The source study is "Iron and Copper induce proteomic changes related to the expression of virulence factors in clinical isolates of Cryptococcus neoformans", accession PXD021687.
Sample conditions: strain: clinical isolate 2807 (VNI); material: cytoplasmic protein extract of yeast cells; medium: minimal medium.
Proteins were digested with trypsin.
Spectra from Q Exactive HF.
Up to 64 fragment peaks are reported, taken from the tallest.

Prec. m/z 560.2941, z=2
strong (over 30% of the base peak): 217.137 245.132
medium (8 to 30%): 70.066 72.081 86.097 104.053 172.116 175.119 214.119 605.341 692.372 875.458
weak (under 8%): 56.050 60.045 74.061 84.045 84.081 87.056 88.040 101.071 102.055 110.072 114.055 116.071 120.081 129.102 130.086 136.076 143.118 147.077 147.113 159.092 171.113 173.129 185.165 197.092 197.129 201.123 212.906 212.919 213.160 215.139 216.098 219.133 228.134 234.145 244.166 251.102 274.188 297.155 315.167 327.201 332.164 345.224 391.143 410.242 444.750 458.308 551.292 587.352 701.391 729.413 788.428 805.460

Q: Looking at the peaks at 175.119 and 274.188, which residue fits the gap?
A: For a gap of 99.069, the match is valine (V), with residue mass 99.068.

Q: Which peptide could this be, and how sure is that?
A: MLSSNELAVR
Confidence in the match: confident
Competing matches: none

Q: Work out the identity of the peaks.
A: 217.137 [a2], 245.132 [b2], 86.097 [imm(L/I)], 104.053 [imm(M)], 72.081 [imm(V)], 875.458 [y8], 175.119 [y1], 345.224 [y3], 458.308 [y4], 201.123 [internal LS], 332.164 [b3], 587.352 [y5], 60.045 [imm(S)], 274.188 [y2], 788.428 [y7], 551.292 [precursor-H2O(2+)], 173.129 [internal LS-CO], 84.045 [imm(E-H2O)], 701.391 [y6], 87.056 [imm(N)], 102.055 [imm(E)], 143.118 [internal AV-CO], 171.113 [internal AV]

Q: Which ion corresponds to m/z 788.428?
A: m/z 788.428 is y7: the last 7 residues (SNELAVR), charge 1+.

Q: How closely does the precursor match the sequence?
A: theoretical_mz=560.2950; error=-1.6 ppm.